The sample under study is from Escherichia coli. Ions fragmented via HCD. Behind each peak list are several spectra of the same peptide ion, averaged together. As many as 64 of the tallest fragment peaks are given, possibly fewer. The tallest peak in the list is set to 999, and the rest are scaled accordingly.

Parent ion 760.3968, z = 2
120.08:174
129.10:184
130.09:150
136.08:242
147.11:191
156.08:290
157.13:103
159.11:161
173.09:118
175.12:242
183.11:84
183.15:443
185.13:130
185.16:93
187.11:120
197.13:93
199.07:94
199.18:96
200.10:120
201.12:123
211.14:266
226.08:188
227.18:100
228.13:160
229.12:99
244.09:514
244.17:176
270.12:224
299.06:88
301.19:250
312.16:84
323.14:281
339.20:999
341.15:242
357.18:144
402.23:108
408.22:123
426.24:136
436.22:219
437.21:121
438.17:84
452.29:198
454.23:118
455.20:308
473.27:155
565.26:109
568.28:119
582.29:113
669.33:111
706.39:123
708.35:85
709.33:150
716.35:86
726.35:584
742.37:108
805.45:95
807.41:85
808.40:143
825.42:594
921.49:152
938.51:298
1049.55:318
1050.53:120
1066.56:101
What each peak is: y1+ = 156.08, y2+ = 270.12, y4+ = 455.20, y5+ = 568.28, y6+ = 669.33, y7+ = 726.35, y8+ = 825.42, y9+ = 938.51, y10+ = 1066.56, b2+ = 244.09, b3+ = 341.15, b4+ = 454.23, b5+ = 582.29, y4-NH3+ = 438.17, y7-H2O+ = 708.35, y7-NH3+ = 709.33, y8-H2O+ = 807.41, y8-NH3+ = 808.40, b2-H2O+ = 226.08, b3-H2O+ = 323.14, b4-H2O+ = 436.22, b4-NH3+ = 437.21, b5-NH3+ = 565.26, a4+ = 426.24, int PL-CO = 183.15, int PL = 211.14, int IN = 228.13, int PLQ = 339.20, int PLQI = 452.29
Plausible peptides:
  ENPLQIVGTINANH	almost certain, 99%
Matched intensity: 60% | Bonds covered: 11 of 13 | Residues whose order the peaks leave open: E1-N2, N11-A12